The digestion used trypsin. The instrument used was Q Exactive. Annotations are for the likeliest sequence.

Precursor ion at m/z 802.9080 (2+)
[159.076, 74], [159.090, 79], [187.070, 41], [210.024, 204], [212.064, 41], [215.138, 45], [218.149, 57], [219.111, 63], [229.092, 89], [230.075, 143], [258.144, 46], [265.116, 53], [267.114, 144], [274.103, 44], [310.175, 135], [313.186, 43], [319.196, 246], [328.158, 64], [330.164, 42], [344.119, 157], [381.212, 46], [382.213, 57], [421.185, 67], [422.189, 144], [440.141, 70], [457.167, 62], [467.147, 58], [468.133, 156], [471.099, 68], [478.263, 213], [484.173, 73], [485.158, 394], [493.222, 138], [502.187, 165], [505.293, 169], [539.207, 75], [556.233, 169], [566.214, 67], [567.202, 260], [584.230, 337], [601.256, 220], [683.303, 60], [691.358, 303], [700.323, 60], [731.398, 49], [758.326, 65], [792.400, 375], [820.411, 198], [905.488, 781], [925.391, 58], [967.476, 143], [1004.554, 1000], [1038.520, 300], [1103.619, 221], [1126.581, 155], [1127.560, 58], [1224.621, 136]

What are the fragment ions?
218.149: y2
319.196: y3
505.293: y5
691.358: y7
792.400: y8
905.488: y9
1004.554: y10
1103.619: y11
159.076: b2
274.103: b3
502.187: b5
601.256: b6
700.323: b7
484.173: b5-H2O
485.158: b5-NH3
584.230: b6-NH3
683.303: b7-NH3
187.070: internal AD
215.138: internal LT
229.092: internal NN
230.075: internal DN
313.186: internal NVV
328.158: internal NNV
344.119: internal DNN

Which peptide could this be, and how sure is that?
SADNNVVLTGESVTAK
Estimated confidence: secure